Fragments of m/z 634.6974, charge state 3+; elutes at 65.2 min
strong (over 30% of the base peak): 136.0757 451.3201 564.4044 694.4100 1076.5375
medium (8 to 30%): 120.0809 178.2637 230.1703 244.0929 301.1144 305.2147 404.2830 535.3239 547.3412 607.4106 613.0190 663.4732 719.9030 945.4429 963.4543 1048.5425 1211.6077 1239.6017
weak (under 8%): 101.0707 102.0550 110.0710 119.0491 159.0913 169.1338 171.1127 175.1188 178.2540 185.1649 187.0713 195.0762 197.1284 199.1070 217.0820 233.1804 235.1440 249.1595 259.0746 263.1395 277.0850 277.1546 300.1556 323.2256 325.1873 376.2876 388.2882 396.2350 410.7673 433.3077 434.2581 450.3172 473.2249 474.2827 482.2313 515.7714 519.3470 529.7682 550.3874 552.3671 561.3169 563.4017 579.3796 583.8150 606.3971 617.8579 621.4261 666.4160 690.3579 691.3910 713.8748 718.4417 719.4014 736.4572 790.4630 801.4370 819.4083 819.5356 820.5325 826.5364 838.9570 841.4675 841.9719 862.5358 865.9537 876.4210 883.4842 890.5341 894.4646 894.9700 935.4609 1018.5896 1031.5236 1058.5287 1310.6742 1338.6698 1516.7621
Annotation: y1+ (451.3201), y2+ (564.4044), y3+ (663.4732), y4+ (826.5364), b4+ (474.2827), b5+ (561.3169), b6+ (690.3579), b8+ (876.4210), b9+ (963.4543), b9++ (482.2313), b10+ (1076.5375), b11+ (1239.6017), b12+ (1338.6698), y1-H2O+ (433.3077), b9-H2O+ (945.4429), b9-H2O++ (473.2249), b10-H2O+ (1058.5287), b10-H2O++ (529.7682), a9+ (935.4609), a10+ (1048.5425), a11+ (1211.6077), a12+ (1310.6742), internal LG (171.1127), internal EG (187.0713), internal SE (217.0820), internal YV-CO (235.1440), internal LY-CO (249.1595), internal YV (263.1395), internal LY (277.1546), imm. E (102.0550), imm. F (120.0809), imm. Y (136.0757), tag ion (305.2147)
Best match: RLGFSEEGSLYVLK[TMTpro] (prob. 99%)
Mods: a TMTpro tag on K14
Precursor mass error: +6.3 ppm
Matched intensity: 61%
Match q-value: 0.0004
Protein: Calsequestrin-2 (Casq2, O09161)
Protein's organism: Mus musculus
Observed mass: 1901.070 Da

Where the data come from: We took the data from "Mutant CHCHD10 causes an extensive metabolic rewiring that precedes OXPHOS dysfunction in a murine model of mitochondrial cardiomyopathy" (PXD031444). In terms of species, the sample is from Mus musculus. Sample conditions: material: heart. Digestion was done with trypsin. Mass spectrometer Orbitrap Fusion Lumos, fragmentation HCD.